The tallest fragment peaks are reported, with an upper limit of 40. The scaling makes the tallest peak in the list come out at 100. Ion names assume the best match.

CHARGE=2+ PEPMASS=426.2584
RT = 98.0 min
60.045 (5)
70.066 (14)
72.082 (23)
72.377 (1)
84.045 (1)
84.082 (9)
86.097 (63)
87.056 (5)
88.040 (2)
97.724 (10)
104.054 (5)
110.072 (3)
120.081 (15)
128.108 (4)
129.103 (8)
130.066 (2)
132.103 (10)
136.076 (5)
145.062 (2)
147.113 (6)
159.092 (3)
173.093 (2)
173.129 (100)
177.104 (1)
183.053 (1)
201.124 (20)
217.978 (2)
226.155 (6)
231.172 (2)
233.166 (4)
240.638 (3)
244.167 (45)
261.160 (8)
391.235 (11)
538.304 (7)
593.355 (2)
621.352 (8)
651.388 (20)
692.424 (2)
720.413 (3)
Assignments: 147.113 [y1 +K], 244.167 [y2 +P], 391.235 [y3 +F], 538.304 [y4 +F], 651.388 [y5 +L], 201.124 [b2 +SI], 129.103 [y1-H2O], 226.155 [y2-H2O], 60.045 [a1], 173.129 [a2], 233.166 [int. LF-CO], 261.160 [int. LF], 70.066 [P immonium], 84.082 [K-NH3 immonium], 86.097 [L/I immonium], 120.081 [F immonium]
Interpretation: SILFFPK (prob. 0.99)
PTMs: none
Chemical formula: C44H66N8O9
Error: +8.2 ppm
Intensity explained: 77%
Bonds covered: 5 of 6
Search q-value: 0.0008
Observed mass: 850.502 Da

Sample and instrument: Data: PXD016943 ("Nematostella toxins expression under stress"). Source species: Nematostella vectensis. Experimental condition: material: whole polyps (3 females pooled); strain: North Carolina population; treatment: control (20 °C, normal conditions). Protease used: trypsin. Fragmentation was carried out by HCD, with Q Exactive as the instrument.